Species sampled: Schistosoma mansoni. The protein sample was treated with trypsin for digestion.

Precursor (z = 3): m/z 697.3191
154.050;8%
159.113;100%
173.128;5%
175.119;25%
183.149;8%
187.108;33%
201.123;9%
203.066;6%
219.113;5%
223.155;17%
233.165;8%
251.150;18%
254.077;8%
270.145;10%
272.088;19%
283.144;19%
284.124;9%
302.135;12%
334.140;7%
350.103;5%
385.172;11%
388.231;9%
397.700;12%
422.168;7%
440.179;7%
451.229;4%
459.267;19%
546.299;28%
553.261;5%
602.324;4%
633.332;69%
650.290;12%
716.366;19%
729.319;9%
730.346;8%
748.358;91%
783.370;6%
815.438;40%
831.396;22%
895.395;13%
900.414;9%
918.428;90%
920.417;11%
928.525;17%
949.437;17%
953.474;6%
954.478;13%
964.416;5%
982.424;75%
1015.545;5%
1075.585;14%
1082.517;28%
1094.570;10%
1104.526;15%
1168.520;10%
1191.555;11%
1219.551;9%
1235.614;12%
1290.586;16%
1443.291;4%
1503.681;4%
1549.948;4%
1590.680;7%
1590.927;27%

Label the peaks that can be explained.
{"y1 +R": 175.119, "y4 +GNL": 459.267, "y5 +S": 546.299, "y6 +S": 633.332, "y7 +D": 748.358, "y8 +M[Oxidation]": 895.395, "y9 +S": 982.424, "y11 +SV": 1168.520, "b2 +SV": 187.108, "b3 +D": 302.135, "y7-H2O": 730.346, "y8-CH4SO": 831.396, "y9-CH4SO": 918.428, "y9-H2O": 964.416, "y11-CH4SO": 1104.526, "y12-CH4SO": 1219.551, "y13-CH4SO": 1290.586, "b3-H2O": 284.124, "a2": 159.113, "int(SL-CO)": 173.128, "int(SL)": 201.123, "int(DS)": 203.066, "int(FA)": 219.113, "int(FAD)": 334.140, "int(SM[Oxidation]D)": 350.103}

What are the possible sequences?
SVDSSLFADSVSM[Oxidation]DSSGNLR (0.99)

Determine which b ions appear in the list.
b2 and b3.

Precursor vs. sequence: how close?
The mass error is +4.1 ppm, as the calculated m/z is 697.3163.

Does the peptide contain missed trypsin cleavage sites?
No site was missed.

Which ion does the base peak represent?
What appears at m/z 159.113 is a2, namely the first 2 residues (SV), charge 1+, minus CO.